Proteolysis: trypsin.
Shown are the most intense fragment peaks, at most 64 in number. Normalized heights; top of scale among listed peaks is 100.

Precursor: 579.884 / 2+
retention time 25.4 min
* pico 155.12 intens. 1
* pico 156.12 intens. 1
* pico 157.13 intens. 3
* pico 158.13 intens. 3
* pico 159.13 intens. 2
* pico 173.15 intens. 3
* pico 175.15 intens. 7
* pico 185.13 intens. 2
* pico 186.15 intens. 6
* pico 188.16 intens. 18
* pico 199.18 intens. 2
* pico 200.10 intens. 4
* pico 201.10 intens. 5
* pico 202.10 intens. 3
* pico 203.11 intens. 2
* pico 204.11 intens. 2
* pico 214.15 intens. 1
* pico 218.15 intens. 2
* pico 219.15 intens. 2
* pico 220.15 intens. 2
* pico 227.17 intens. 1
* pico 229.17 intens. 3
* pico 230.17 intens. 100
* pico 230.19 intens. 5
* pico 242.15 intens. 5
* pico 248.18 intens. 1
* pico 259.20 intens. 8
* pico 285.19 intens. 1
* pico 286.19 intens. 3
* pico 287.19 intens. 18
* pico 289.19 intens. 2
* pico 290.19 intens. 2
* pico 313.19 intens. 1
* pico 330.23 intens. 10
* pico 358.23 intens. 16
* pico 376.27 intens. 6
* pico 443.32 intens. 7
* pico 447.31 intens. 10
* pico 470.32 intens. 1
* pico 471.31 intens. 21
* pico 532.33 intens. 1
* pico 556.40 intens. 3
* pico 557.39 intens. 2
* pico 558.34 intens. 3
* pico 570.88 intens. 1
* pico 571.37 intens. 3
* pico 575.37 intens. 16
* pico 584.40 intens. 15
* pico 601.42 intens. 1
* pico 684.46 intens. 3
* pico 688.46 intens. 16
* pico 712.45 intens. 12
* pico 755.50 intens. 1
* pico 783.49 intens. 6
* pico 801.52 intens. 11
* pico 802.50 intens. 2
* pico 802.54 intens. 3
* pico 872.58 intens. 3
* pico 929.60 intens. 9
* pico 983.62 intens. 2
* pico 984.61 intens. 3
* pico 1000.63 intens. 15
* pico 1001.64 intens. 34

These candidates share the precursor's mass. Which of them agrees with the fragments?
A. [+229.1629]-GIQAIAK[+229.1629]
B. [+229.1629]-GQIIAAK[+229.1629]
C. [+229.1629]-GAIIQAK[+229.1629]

Answer: C

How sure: probable
Peak annotations: 230.17 (whole tag), 259.20 (a1), 287.19 (b1), 313.19 (int(IQA)), 330.23 (a2), 358.23 (b2), 376.27 (y1), 443.32 (a3), 447.31 (y2), 471.31 (b3), 556.40 (a4), 558.34 (y3-NH3), 570.88 (p-H2O++), 571.37 (p-NH3++), 575.37 (y3), 584.40 (b4), 684.46 (a5), 688.46 (y4), 712.45 (b5), 755.50 (a6), 783.49 (b6), 872.58 (y6)